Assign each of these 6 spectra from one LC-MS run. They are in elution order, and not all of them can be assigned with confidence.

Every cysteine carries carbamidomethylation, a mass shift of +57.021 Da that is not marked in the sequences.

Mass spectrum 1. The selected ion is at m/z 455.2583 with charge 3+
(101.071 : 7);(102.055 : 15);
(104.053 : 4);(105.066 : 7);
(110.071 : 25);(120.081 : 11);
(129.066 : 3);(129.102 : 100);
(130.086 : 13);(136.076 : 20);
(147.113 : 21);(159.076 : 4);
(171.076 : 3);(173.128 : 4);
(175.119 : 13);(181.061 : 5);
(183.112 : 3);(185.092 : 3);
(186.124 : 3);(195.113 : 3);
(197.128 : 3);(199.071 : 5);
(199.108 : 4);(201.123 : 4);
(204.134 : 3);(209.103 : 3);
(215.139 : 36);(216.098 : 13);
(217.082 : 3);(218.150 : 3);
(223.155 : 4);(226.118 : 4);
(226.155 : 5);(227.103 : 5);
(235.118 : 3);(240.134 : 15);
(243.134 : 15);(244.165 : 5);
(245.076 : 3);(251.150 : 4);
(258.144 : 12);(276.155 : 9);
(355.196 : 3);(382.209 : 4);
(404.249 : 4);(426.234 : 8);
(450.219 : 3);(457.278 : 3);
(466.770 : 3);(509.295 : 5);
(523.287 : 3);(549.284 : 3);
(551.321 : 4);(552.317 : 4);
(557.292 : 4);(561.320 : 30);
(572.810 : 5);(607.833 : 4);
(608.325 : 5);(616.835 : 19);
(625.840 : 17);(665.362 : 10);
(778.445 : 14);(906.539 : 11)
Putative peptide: IESQKLNFKEK
Conf.: near certain, 99%
Close rivals: -
Assigned peaks: 129.102 [y1-H2O]; 215.139 [a2]; 561.320 [y9++]; 147.113 [y1]; 616.835 [y10-H2O++]; 625.840 [y10++]; 102.055 [Imm-E]; 243.134 [b2]; 778.445 [y6]; 130.086 [y1-NH3]; 258.144 [y2-H2O]; 120.081 [Imm-F]; 906.539 [y7]; 665.362 [y5]; 276.155 [y2]; 101.071 [Imm-Q]; 509.295 [y8-NH3++]; 552.317 [y9-H2O++]; 404.249 [y3]; 551.321 [y4]; 457.278 [internal-SQKL]

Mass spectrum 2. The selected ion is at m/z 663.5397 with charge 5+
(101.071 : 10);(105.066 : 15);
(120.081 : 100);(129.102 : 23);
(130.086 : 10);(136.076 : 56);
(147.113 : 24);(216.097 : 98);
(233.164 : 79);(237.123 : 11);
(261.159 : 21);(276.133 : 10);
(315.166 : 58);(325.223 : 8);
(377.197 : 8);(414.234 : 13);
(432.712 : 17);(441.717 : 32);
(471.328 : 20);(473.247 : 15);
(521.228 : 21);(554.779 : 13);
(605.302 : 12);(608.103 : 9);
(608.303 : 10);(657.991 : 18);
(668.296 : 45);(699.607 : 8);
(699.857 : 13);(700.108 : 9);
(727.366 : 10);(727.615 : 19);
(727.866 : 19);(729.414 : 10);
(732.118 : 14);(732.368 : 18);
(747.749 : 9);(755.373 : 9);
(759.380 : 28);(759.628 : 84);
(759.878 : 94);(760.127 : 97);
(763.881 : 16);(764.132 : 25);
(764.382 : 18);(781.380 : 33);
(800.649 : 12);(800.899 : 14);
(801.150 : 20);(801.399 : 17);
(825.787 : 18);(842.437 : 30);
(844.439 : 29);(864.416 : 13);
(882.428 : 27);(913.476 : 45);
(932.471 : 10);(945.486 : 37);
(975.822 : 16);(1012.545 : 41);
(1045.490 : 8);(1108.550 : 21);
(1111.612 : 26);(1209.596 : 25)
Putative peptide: LFQECCPHSTDRVVLIGGKPDRVVECIK picked at isotope +1
Conf.: toss-up, 60%
Close rivals: -
Assigned peaks: 120.081 [Imm-F]; 233.164 [a2]; 147.113 [y1]; 129.102 [y1-H2O]; 261.159 [b2]; 825.787 [y22+++]; 130.086 [y1-NH3]; 101.071 [Imm-Q]; 932.471 [y24+++]; 747.749 [y20+++]

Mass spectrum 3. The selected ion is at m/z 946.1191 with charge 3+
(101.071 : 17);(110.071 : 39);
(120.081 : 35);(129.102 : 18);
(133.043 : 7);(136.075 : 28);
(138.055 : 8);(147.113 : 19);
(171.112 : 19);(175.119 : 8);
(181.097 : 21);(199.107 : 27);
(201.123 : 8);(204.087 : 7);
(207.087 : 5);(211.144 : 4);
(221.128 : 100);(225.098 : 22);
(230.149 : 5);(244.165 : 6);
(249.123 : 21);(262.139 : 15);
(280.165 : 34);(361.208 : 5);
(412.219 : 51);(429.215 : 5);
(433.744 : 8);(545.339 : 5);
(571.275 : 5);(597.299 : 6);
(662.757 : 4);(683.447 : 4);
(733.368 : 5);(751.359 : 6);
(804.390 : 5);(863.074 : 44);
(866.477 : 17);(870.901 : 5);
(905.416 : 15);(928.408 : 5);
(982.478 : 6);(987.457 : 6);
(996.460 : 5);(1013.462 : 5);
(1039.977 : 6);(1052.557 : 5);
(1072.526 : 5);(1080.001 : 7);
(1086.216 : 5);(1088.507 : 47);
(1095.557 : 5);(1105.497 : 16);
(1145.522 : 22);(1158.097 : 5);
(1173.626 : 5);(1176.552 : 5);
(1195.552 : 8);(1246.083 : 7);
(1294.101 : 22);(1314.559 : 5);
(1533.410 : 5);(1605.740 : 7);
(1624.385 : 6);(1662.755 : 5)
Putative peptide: TFPTVNPSTGEVICQVAEGDKEDVDK picked at isotope +1
Conf.: very likely, 90%
Close rivals: -
Assigned peaks: 221.128 [a2]; 412.219 [internal-PTVN]; 1088.507 [y20++]; 863.074 [y24+++]; 120.081 [Imm-F]; 199.107 [internal-PT]; 1145.522 [y21++]; 1294.101 [y24++]; 181.097 [internal-PT-H2O]; 249.123 [b2]; 147.113 [y1]; 171.112 [internal-VA]; 129.102 [y1-H2O]; 101.071 [Imm-Q]; 1105.497 [y10]; 262.139 [y2]; 905.416 [y8]; 201.123 [internal-TV]; 133.043 [Imm-C(cam)]; 1080.001 [y20-NH3++]; 1605.740 [y14]; 1039.977 [y19++]; 987.457 [y18-H2O++]; 361.208 [y3]; 996.460 [y18++]; 429.215 [b4-H2O]; 733.368 [y6]

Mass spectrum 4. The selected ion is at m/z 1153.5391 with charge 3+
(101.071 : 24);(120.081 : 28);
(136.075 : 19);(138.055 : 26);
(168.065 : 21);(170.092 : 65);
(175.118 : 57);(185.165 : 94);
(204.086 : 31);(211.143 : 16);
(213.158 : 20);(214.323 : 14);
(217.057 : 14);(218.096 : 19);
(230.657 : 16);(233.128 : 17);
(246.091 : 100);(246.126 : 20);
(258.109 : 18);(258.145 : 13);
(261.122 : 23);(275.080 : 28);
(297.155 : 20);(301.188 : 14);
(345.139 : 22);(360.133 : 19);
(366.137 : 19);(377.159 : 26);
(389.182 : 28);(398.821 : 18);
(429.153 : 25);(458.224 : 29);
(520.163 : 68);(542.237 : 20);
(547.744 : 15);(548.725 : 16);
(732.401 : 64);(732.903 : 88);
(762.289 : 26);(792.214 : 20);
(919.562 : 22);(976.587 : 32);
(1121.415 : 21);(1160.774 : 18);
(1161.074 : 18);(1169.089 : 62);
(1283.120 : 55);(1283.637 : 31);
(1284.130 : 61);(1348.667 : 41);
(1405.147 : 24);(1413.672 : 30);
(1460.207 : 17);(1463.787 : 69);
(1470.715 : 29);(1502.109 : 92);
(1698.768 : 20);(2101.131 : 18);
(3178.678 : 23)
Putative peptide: NMNCIEMGGNPLENSGFEPGAFDGLKLNYLR picked at isotope +1
Conf.: very likely, 90%
Close rivals: -
Assigned peaks: 246.091 [b2]; 732.903 [y13++ isotope]; 1463.787 [y13]; 520.163 [b4]; 732.401 [y13++]; 1169.089 [y21++]; 175.118 [y1]; 1283.120 [y24++]; 1348.667 [y25++]; 976.587 [y8]; 120.081 [Imm-F]; 762.289 [b6]; 919.562 [y7]; 1121.415 [b10]; 218.096 [a2]; 136.075 [Imm-Y]; 360.133 [b3]

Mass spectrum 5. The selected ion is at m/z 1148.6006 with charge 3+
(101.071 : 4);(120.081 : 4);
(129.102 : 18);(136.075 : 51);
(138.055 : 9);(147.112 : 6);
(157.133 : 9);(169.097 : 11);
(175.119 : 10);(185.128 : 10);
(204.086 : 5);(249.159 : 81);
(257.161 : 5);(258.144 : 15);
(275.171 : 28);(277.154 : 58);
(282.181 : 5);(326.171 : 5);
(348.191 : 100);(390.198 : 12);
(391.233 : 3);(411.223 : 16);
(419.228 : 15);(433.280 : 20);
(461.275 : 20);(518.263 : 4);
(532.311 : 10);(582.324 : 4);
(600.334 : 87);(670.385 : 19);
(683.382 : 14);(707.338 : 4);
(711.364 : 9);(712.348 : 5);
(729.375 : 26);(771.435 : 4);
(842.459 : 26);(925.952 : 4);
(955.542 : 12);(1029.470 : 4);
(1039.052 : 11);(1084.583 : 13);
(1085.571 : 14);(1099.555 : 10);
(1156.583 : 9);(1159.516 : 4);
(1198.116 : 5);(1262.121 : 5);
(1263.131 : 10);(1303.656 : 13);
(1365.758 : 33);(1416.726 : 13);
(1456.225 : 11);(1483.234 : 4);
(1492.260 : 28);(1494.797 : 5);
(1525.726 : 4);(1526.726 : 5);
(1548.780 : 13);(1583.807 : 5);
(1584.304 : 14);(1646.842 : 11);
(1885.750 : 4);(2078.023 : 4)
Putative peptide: YIAIASTTVETTDPEKEVEPALELLEPIDQK picked at isotope +1
Conf.: very likely, 90%
Close rivals: -
Assigned peaks: 348.191 [b3]; 600.334 [y5]; 249.159 [a2]; 277.154 [b2]; 136.075 [Imm-Y]; 1365.758 [y12]; 275.171 [y2]; 842.459 [y7]; 729.375 [y6]; 461.275 [b4]; 433.280 [a4]; 129.102 [y1-H2O]; 411.223 [internal-EPAL]; 258.144 [y2-NH3]; 1584.304 [y29++ isotope]; 683.382 [y12++]; 1084.583 [y9]; 390.198 [y3]; 955.542 [y8]; 1039.052 [y18++]; 169.097 [internal-PA]; 1456.225 [y26++]; 532.311 [b5]; 185.128 [internal-IA]; 711.364 [y6-H2O]; 157.133 [internal-IA-CO]; 147.112 [y1]; 1583.807 [y29++]; 1494.797 [y13]; 282.181 [internal-PAL]; 326.171 [internal-VEP]; 712.348 [y6-NH3]; 257.161 [y2-H2O]; 2078.023 [b19]; 101.071 [Imm-Q]; 582.324 [y5-H2O]; 1483.234 [y27-NH3++]

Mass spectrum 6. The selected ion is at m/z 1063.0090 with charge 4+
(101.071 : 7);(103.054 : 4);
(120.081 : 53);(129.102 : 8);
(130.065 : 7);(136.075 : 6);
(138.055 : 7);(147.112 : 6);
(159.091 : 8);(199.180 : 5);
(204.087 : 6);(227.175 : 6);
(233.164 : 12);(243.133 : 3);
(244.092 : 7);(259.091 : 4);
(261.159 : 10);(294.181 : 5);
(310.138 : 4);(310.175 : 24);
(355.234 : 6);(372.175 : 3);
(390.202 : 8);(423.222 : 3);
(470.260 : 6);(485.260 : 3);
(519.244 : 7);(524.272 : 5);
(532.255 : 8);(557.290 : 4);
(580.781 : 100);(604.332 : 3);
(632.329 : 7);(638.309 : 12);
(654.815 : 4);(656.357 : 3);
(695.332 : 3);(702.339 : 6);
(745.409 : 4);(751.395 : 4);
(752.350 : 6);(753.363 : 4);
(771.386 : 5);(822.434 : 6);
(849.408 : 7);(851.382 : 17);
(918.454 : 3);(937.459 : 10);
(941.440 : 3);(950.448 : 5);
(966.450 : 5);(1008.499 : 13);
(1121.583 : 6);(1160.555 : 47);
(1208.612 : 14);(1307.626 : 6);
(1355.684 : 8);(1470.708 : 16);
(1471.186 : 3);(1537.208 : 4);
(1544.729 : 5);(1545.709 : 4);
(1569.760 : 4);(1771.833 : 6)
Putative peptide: FLEELLTTQCDRFSQEEIKNMWAAFPPDVGGNVDYK picked at isotope +1
Conf.: very likely, 90%
Close rivals: -
Assigned peaks: 580.781 [y11++]; 120.081 [Imm-F]; 1160.555 [y11]; 310.175 [y2]; 233.164 [a2]; 638.309 [y5]; 261.159 [b2]; 159.091 [Imm-W]; 129.102 [y1-H2O]; 532.255 [y10++]; 390.202 [b3]; 101.071 [Imm-Q]; 519.244 [b4]; 632.329 [b5]; 147.112 [y1]; 136.075 [Imm-Y]; 1307.626 [y12]; 227.175 [internal-LL]; 752.350 [y7]; 1544.729 [b25++]; 966.450 [y9]; 524.272 [y4]; 199.180 [internal-LL-CO]; 259.091 [internal-EE]; 745.409 [b6]; 310.138 [internal-PPD]; 485.260 [internal-LEEL]; 243.133 [internal-LE]; 372.175 [internal-LEE]; 1471.186 [b24++]; 604.332 [a5]; 695.332 [y6]

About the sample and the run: Sample: Homo sapiens. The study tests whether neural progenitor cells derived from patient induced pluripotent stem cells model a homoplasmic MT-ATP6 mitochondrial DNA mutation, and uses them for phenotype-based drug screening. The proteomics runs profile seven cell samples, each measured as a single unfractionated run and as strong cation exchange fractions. The proteins had been digested by trypsin. Fragmentation used: HCD.